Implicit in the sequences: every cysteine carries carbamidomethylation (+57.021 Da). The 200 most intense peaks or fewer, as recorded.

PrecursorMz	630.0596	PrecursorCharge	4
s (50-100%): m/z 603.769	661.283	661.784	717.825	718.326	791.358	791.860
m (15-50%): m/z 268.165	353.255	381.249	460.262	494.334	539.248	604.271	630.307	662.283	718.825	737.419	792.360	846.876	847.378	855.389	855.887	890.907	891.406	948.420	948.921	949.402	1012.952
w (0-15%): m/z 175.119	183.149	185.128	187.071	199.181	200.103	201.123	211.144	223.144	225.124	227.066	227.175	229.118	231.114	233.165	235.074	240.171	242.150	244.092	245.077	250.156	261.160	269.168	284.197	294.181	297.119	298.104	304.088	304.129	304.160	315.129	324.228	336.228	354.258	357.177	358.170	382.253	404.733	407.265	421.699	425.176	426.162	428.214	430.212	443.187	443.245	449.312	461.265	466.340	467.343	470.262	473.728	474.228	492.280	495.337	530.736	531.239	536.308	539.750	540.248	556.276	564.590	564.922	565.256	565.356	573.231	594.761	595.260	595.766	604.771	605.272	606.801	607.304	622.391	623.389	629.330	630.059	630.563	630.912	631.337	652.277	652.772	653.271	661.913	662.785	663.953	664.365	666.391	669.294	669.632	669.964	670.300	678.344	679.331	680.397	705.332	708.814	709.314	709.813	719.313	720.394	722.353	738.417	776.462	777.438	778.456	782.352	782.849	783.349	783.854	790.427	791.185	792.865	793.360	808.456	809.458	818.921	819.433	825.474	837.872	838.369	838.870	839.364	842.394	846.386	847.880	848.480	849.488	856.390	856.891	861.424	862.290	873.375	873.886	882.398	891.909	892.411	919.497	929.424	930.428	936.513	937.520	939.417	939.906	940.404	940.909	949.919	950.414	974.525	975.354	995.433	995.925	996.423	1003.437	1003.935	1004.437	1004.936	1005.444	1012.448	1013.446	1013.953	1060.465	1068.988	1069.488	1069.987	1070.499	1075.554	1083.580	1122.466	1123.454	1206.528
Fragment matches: y(1)+ (175.119); internal PI-CO (183.149); internal DA (187.071); internal IL-CO (199.181); internal AQ (200.103); internal LD-CO (201.123); internal PI (211.144); internal DE-H2O (227.066); internal IL (227.175); internal LD (229.118); internal FL-CO (233.165); a(3)+ (240.171); internal LQ (242.150); internal QD (244.092); internal DE (245.077); b(3)-H2O+ (250.156); internal FL (261.160); b(3)+ (268.165); b(3)+ 13C (269.168); y(2)+ (304.160); internal QDA (315.129); internal PIL (324.228); a(4)+ (353.255); a(4)+ 13C (354.258); internal LQD (357.177); b(4)+ (381.249); b(4)+ 13C (382.253); y(6)-NH3++ (421.699); internal LQDA (428.214); y(6)++ (430.212); internal QDAQ (443.187); y(3)+ (460.262); y(3)+ 13C (461.265); a(5)+ (466.340); a(5)+ 13C (467.343); internal LLQD (470.262); y(7)++ (473.728); y(7)++ 13C (474.228); b(5)+ (494.334); b(5)+ 13C (495.337); y(8)-NH3++ (530.736); y(8)-NH3++ 13C (531.239); y(8)++ (539.248); y(8)++ 13C (539.750); y(8)++ 13C2 (540.248); y(9)-H2O++ (594.761); y(9)-H2O++ 13C (595.260); y(9)-H2O++ 13C2 (595.766); y(9)++ (603.769); y(9)++ 13C (604.271); y(9)++ 13C2 (604.771); y(9)++ 13C3 (605.272); b(6)+ (622.391); b(6)+ 13C (623.389); p++++ (630.059); y(10)-H2O++ (652.277); y(10)-NH3++ (652.772); y(10)-NH3++ 13C (653.271); y(10)++ (661.283); y(10)++ 13C (661.784); y(10)++ 13C2 (662.283); y(10)++ 13C3 (662.785); internal PILLQD (680.397); y(5)-NH3+ (705.332); y(11)-H2O++ (708.814); y(11)-NH3++ (709.314); y(11)-NH3++ 13C (709.813); y(11)++ (717.825); y(11)++ 13C (718.326); y(11)++ 13C2 (718.825); b(7)-NH3+ (720.394); y(5)+ (722.353); b(7)+ (737.419); b(7)+ 13C (738.417); y(12)-H2O++ (782.352); y(12)-NH3++ (782.849); y(12)-NH3++ 13C (783.349); y(12)-NH3++ 13C2 (783.854); y(12)++ (791.358); y(12)++ 13C (791.860); y(12)++ 13C2 (792.360); y(12)++ 13C3 (792.865); b(8)+ (808.456); b(8)+ 13C (809.458); y(6)-NH3+ (842.394); y(13)-H2O++ (846.386); y(13)-NH3++ (846.876); y(13)-NH3++ 13C (847.378); y(13)-NH3++ 13C2 (847.880); y(13)++ (855.389); y(13)++ 13C (855.887); y(13)++ 13C2 (856.390); y(13)++ 13C3 (856.891); y(14)-NH3++ (882.398); y(14)++ (890.907); y(14)++ 13C (891.406); y(14)++ 13C2 (891.909); y(14)++ 13C3 (892.411); y(7)-NH3+ (929.424); y(7)-NH3+ 13C (930.428); b(9)+ (936.513); b(9)+ 13C (937.520); y(15)-H2O++ (939.417); y(15)-NH3++ (939.906); y(15)-NH3++ 13C (940.404); y(15)-NH3++ 13C2 (940.909); y(15)++ (948.420); y(15)++ 13C (948.921); y(16)-H2O++ (1003.437); y(16)-NH3++ (1003.935); y(16)-NH3++ 13C (1004.437); y(16)-NH3++ 13C2 (1004.936); y(16)-NH3++ 13C3 (1005.444); y(16)++ (1012.448); y(16)++ 13C (1012.952); y(16)++ 13C2 (1013.446); y(16)++ 13C3 (1013.953); y(8)-NH3+ (1060.465); y(17)++ (1068.988); y(17)++ 13C (1069.488); y(17)++ 13C2 (1069.987); y(17)++ 13C3 (1070.499); b(10)+ (1083.580); y(9)+ (1206.528)
Peptide: GPILLQDAQFLDEMSHFDRER [0.99]
Molecular formula: C110H169N31O35S
Explained intensity: 83%
Bond coverage: 17 of 20

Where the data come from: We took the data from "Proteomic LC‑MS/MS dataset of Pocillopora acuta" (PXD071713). This one is from Pocillopora acuta. Experimental condition: material: whole larvae (pool of 10); time: stage 4 settler. For digestion, trypsin was used. Acquisition details: instrument Q Exactive HF, fragmentation HCD.